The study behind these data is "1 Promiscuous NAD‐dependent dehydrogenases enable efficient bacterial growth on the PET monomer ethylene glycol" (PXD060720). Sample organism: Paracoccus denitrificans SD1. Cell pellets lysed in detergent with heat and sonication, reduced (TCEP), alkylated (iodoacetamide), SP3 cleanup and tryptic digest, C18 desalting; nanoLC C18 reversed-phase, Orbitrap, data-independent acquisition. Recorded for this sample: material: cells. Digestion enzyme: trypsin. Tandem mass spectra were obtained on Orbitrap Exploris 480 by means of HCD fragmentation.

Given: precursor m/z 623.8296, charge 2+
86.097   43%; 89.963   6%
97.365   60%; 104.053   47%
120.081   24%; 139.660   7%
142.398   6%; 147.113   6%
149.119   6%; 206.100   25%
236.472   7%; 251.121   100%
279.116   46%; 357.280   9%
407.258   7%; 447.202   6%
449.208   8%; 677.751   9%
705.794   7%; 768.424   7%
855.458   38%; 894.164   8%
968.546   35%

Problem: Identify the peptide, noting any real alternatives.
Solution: MFLSVFDIFK
Estimated probability: 99%
Alternative assignments: none

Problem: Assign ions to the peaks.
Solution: [(251.121, "a2"), (104.053, "imm M"), (279.116, "b2"), (86.097, "imm L/I"), (855.458, "y7"), (968.546, "y8"), (120.081, "imm F"), (768.424, "y6"), (147.113, "y1")]